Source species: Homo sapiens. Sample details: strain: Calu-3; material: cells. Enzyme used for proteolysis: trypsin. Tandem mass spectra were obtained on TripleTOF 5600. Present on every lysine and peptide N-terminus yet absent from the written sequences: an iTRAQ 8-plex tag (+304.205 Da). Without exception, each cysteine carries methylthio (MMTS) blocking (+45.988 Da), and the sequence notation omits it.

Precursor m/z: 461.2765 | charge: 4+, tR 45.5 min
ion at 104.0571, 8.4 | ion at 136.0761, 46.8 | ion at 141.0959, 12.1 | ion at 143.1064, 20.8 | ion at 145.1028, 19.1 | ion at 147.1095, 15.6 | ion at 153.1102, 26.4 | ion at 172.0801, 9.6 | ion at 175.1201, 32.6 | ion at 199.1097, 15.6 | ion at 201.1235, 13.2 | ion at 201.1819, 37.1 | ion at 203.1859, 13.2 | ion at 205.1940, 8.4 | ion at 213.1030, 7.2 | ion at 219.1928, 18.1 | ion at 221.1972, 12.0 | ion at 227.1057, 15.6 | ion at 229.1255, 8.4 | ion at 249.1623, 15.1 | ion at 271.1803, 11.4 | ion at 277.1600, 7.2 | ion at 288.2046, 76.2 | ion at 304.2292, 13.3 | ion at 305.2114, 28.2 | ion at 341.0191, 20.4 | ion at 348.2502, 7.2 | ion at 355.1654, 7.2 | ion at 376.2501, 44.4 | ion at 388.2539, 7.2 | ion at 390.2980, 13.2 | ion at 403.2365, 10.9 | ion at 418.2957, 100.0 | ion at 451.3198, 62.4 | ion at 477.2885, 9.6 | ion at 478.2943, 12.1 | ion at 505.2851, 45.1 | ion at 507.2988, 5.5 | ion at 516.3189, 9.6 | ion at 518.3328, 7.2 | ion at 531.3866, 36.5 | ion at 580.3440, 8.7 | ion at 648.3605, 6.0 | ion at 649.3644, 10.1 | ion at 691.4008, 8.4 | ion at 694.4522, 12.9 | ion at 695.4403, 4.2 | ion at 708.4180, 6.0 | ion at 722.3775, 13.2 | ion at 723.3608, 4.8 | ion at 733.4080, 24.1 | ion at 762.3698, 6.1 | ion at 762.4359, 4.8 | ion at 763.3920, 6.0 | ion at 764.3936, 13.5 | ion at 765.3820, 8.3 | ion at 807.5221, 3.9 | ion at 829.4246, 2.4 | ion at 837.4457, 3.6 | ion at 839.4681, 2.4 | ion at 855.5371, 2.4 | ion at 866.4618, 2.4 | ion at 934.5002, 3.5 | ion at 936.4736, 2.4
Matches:
1. ILYLTPEQEK (high)
Chemical formula: C71[13C]14H140N18[15N]2O24
Theoretical neutral mass: 1841.0760 Da
Share of listed intensity explained: 31%
Protein: Eukaryotic peptide chain release factor subunit 1 (ETF1, P62495)
Annotation: 136.0761: imm Y | 305.2114: intact tag | 390.2980: a1 | 418.2957: b1 | 451.3198: y1 | 531.3866: b2 | 691.4008: y3-17 | 694.4522: b3 | 708.4180: y3 | 807.5221: b4 | 837.4457: y4 | 934.5002: y5